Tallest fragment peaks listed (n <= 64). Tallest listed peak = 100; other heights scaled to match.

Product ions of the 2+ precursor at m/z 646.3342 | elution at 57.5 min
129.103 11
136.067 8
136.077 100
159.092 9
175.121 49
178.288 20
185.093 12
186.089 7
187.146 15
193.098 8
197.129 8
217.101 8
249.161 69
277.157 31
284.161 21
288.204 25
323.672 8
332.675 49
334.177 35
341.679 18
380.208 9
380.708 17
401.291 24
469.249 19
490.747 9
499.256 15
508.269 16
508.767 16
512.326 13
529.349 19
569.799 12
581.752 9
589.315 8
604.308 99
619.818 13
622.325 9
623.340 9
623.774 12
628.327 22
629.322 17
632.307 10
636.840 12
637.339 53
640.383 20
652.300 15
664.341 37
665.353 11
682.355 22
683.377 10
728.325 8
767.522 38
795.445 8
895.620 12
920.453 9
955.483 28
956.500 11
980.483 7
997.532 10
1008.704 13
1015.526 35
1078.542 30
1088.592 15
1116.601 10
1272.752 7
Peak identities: 136.077 [immonium Y], 249.161 [a2], 637.339 [precursor-18^2], 175.121 [y1], 332.675 [y5-18^2], 664.341 [y5-18], 1015.526 [y8], 334.177 [b3], 277.157 [b2], 288.204 [y2], 401.291 [y3], 682.355 [y5], 529.349 [y4], 341.679 [y5^2], 508.767 [y8^2 iso1], 508.269 [y8^2], 499.256 [y8-18^2], 512.326 [y4-17], 997.532 [y8-18], 795.445 [y6]
Match: YLGYLEQLLR with an aluminium ion in place of three protons (+23.958 Da) (unlocalised) (probable)
Organism: Bos taurus
Precursor neutral mass: 1290.654 Da

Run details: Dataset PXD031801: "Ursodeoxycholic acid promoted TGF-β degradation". The origin of the sample is Mus musculus. Sample details: strain: HEK293T; material: immunoprecipitate from cells. The proteins underwent trypsin digestion. Setup: Orbitrap Fusion Lumos, HCD.